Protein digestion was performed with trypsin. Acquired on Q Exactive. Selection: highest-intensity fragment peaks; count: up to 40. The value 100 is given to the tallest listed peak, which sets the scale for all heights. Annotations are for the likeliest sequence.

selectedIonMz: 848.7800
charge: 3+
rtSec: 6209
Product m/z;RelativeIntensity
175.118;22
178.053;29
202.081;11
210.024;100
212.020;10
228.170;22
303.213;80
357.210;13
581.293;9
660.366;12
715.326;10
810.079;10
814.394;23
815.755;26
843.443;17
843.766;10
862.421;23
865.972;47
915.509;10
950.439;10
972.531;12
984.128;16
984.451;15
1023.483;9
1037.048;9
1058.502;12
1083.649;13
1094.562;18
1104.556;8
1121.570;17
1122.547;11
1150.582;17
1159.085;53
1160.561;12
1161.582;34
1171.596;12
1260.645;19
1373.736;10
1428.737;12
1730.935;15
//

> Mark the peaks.
mz,ion
175.12,y1 +R
303.21,y2 +K
660.37,y5 +LED
862.42,y7 +SD
1104.56,y9 +NK
1161.58,y10 +G
581.29,y10(2+)
1260.65,y11 +V
1373.74,y12 +L
1730.94,y15 +PFL
865.97,y15(2+)
915.51,y16(2+) +V
972.53,y17(2+) +N
1037.05,y18(2+) +E
1094.56,y19(2+) +D
1159.09,y20(2+) +E
815.76,y21(3+) +K
228.17,b2 +VK
357.21,b3 +E
715.33,b6 +DEN
814.39,b7 +V
1058.50,b9 +PF
1171.60,b10 +L
1121.57,b20(2+)
1150.58,y20-17(2+)

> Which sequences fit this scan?
VKEDENVPFLLVGNKSDLEDKR, probability 99%